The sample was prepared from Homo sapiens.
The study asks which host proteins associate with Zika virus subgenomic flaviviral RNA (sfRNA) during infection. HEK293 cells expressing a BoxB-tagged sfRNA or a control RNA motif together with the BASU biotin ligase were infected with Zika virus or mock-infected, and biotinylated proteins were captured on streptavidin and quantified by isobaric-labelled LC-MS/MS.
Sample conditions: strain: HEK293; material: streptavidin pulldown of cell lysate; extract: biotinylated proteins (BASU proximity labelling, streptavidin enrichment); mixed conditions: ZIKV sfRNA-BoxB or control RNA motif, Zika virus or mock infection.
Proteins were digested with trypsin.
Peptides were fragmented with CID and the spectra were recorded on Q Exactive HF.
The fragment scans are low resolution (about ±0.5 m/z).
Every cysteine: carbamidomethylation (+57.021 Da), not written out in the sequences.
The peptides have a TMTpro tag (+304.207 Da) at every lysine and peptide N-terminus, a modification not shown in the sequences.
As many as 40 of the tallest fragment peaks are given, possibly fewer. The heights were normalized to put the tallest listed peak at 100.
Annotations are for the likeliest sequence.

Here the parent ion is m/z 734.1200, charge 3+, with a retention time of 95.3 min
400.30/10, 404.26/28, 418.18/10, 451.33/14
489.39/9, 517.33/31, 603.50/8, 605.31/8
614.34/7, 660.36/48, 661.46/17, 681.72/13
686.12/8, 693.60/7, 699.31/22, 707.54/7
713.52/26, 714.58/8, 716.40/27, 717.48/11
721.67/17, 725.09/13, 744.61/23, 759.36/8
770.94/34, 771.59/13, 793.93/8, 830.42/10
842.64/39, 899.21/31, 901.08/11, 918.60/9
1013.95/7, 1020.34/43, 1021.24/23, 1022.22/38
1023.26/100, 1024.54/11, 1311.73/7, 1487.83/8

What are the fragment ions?
y3 at 400.30, y5 at 660.36, y6 at 759.36, y7 at 830.42, y10 at 1487.83, y10++ at 744.61, y11++ at 793.93, y12++ at 842.64, y13++ at 899.21, b1 at 404.26, b2 at 517.33, b3 at 614.34, b4 at 713.52, b7++ at 686.12, b8++ at 721.67, b9++ at 770.94, b11++ at 901.08, b13++ at 1013.95, a2 at 489.39, y5 M+1 at 661.46, b4 M+1 at 714.58

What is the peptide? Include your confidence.
1) VLPVPQKAVPYPQR 0.99

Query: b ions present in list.
b1, b2, b3, b4, b7, b8, b9, b11 and b13.